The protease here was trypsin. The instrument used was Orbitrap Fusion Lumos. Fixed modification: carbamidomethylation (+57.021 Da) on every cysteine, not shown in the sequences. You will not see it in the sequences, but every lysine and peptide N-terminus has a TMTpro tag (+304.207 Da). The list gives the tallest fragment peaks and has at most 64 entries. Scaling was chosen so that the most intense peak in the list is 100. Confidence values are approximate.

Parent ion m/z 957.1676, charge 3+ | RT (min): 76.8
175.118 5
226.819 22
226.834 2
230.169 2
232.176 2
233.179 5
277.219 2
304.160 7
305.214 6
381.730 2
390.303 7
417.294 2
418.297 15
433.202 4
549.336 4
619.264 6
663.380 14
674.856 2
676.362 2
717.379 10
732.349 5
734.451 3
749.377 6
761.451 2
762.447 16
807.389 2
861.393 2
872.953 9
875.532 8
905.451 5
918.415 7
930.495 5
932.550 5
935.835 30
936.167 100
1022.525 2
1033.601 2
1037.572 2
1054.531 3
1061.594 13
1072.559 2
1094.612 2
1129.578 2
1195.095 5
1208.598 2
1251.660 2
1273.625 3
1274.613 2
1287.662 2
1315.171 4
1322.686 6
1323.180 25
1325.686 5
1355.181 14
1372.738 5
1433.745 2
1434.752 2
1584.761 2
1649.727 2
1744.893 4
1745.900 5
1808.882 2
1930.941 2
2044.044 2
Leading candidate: IMNVLGEPVDM[Oxidation]KGEIGEEER
Confidence in the match: confident, 99%
Modified residues: oxidation on M11; Chemical formula: C110[13C]14H207N27[15N]4O41S2; Calculated mass: 2868.4858 Da; Precursor error: -1.7 ppm; Matched intensity: 45%; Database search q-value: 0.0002; Precursor neutral mass: 2868.481 Da; Residues the ladder does not order: P8-D10, M11-K12, G16-E17
Interpreted peaks:
y1	175.118
y2	304.160
y3	433.202
y5	619.264
y6	732.349
y7	861.393
y8	918.415
y10 2+	749.377
y13	1808.882
y16 2+	1054.531
b1	418.297
b2	549.336
b3	663.380
b4	762.447
b5	875.532
b6	932.550
b7	1061.594
b10	1372.738
y10-CH4SO	1433.745
y10-CH4SO 2+	717.379
y13-CH4SO	1744.893
y16-CH4SO	2044.044
y16-CH4SO 2+	1022.525
a1	390.303
a4	734.451
a7	1033.601
prec-CH4SO 3+	935.835
intact tag	305.214
y10-CH4SO isotope	1434.752
y13-CH4SO isotope	1745.900